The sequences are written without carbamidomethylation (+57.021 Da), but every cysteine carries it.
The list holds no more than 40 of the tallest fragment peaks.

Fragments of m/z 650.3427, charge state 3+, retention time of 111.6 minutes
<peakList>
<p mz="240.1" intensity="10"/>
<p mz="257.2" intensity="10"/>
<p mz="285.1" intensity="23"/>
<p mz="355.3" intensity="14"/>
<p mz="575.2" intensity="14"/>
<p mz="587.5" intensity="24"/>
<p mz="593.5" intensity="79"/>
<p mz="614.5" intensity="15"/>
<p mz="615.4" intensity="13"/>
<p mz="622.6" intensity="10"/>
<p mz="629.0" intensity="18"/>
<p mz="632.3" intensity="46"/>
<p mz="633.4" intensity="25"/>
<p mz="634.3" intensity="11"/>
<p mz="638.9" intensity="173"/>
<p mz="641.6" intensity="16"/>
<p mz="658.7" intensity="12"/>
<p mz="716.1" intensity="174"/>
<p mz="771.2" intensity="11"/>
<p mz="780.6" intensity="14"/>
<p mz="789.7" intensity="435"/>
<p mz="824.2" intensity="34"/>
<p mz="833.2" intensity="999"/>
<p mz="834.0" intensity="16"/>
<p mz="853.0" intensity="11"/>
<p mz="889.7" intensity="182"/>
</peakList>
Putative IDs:
#1 GNISFDSNGIGDWVIVKK (confidence 90%)
Mods: none
Molecular formula: C88H137N23O27
Precursor error: +0.4 ppm
Matched intensity: 80%
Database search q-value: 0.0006
Protein match: Glutamate--tRNA ligase (gltX, A6QEI0)
Residues: 173-190
Species: Staphylococcus aureus
Observed mass: 1948.006 Da
Order taken from the database: G1-N2, D6-K18
Labelled peaks: b3 at 285.1, y16-18^3 at 587.5, y16^3 at 593.5, y13^2 at 716.1, y14^2 at 789.7, y15^2 at 833.2, y16^2 at 889.7

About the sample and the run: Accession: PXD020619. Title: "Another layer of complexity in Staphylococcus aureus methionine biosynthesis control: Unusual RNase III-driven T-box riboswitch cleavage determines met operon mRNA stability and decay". Sample source (organism): Staphylococcus aureus subsp. aureus str. Newman. Enzyme used for proteolysis: trypsin. The technique used to fragment the peptides was CID. Fragment masses are of low resolution, good to about 0.5 m/z.